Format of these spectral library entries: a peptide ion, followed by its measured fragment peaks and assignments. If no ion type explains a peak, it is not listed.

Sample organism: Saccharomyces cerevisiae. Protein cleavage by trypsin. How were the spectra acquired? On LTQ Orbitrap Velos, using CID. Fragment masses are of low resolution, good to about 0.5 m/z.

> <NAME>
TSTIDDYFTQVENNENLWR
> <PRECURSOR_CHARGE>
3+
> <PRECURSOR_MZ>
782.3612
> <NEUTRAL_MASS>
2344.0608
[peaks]
(361.23 26)[y2] (474.35 12)[y3] (587.51 13)[y9²⁺]
(588.42 25)[y4] (642.57 13)[y10-H2O²⁺] (651.59 19)[y10²⁺]
(702.05 48)[y11²⁺] (717.45 15)[y5] (796.44 14)[b7]
(815.04 25)[b14²⁺] (831.60 17)[y6] (857.19 12)[y13²⁺]
(925.50 12)[b8-H2O] (943.47 14)[b8] (945.54 31)[y7]
(993.20 100)[b17²⁺] (1074.57 35)[y8] (1075.62 15)[y8+i]
(1086.36 62)[b18²⁺] (1172.65 16)[b10] (1173.70 21)[y9]
$$$$
Chance of being right: 0.99

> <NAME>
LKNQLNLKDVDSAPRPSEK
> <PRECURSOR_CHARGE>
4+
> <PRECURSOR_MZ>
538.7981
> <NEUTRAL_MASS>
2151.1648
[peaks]
(357.35 6)[y6²⁺] (436.42 51)[y8²⁺] (460.30 6)[y4]
(543.47 6)[y10²⁺] (600.96 17)[y11²⁺] (632.59 11)[b11-H2O²⁺]
(637.90 100)[y17³⁺] (641.60 24)[b11²⁺] (669.60 17)[b18³⁺]
(680.54 18)[y18³⁺] (713.50 8)[y6] (778.66 9)[y14²⁺]
(835.20 14)[y15²⁺]
$$$$
Chance of being right: 0.99

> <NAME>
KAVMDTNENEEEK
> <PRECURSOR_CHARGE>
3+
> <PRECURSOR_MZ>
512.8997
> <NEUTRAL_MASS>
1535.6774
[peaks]
(299.25 27)[b3] (405.28 31)[y3] (430.33 48)[b4]
(445.33 60)[b8²⁺] (534.34 41)[y4] (545.40 72)[b5]
(631.49 26)[b11²⁺] (646.44 37)[b6] (648.37 100)[y5]
(760.44 40)[b7] (777.40 38)[y6]
$$$$
Chance of being right: 0.99

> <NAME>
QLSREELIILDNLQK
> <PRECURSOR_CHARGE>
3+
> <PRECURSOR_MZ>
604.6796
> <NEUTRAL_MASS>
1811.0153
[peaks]
(419.92 30)[b7-H2O²⁺] (422.38 19)[y7²⁺] (428.81 20)[b7²⁺]
(476.41 42)[b8-H2O²⁺] (485.40 61)[b8²⁺ or b4] (502.33 17)[y4]
(532.96 50)[b9-H2O²⁺] (541.90 55)[b9²⁺] (617.34 69)[y5]
(618.33 15)[y5+i] (647.12 16)[b11-H2O²⁺] (712.76 7)[b12²⁺]
(730.43 100)[y6] (731.44 24)[y6+i] (769.31 11)[b13²⁺]
(776.78 8)[y13-H2O²⁺] (786.11 25)[y13²⁺] (833.75 56)[b14²⁺]
(839.46 19)[b7-NH3] (843.50 63)[y7] (844.55 20)[y7+i]
(856.47 25)[b7] (857.53 10)[b7+i] (969.59 37)[b8]
(970.56 15)[b8+i] (1082.65 12)[b9]
$$$$
Chance of being right: 0.99

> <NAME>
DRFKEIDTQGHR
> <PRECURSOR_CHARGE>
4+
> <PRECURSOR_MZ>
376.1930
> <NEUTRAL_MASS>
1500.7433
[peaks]
(175.07 53)[y1] (272.07 45)[b2] (312.11 41)[y2]
(395.39 38)[b6²⁺] (413.58 36)[y7²⁺] (419.22 37)[b3]
(452.82 100)[b7²⁺] (497.09 37)[y4] (547.28 35)[b4]
$$$$
Chance of being right: 0.99